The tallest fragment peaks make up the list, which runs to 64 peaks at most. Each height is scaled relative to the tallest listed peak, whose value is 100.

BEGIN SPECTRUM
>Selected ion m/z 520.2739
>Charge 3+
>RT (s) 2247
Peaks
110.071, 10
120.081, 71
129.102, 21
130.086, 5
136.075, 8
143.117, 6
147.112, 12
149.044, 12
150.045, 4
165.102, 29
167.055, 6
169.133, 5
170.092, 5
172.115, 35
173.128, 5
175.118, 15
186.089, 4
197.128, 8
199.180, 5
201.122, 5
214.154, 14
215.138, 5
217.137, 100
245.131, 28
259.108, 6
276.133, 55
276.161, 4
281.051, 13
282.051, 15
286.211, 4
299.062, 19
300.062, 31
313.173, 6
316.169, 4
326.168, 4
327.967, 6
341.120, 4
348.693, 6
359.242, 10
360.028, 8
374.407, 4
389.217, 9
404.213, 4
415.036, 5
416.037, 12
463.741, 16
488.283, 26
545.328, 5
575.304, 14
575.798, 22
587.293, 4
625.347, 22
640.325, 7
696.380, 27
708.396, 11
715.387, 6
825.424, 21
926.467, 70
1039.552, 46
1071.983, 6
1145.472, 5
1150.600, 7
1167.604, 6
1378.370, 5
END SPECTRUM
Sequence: MLFQITEAHEALR, probability 99%
Modifications: none
Formula: C69H111N19O20S
Theoretical neutral mass: 1557.7973 Da
Explained intensity: 62%
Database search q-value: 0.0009
Species: Pseudoramibacter alactolyticus
Residues whose order the peaks leave open: M1-L2, A11-L12
Fragment matches: 175.118 [y1 +R], 359.242 [y3 +AL], 488.283 [y4 +E], 625.347 [y5 +H], 313.173 [y5^2], 696.380 [y6 +A], 348.693 [y6^2], 825.424 [y7 +E], 926.467 [y8 +T], 463.741 [y8^2], 1039.552 [y9 +I], 1167.604 [y10 +Q], 245.131 [b2 +ML], 404.213 [y7-18^2], 1150.600 [y10-17], 575.304 [y10-18^2], 575.798 [y10-17^2], 217.137 [a2], 197.128 [internal IT-18], 215.138 [internal IT], 276.133 [internal FQ], 389.217 [internal LFQ], 110.071 [imm H], 120.081 [imm F]

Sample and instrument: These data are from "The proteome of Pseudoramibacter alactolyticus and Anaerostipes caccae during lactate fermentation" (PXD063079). The study covers Anaerostipes caccae and Pseudoramibacter alactolyticus. Mid-exponential cell pellets lysed by bead beating in deoxycholate/B-PER, TCA precipitation, reduction/alkylation, trypsin digestion, C18 tip cleanup; label-free nanoLC-MS/MS on Q Exactive, C18, positive mode, Top10 DDA. Recorded for this sample: material: cells; time: mid-exponential phase. The digesting enzyme was trypsin. Instrument: Q Exactive (fragmentation by HCD).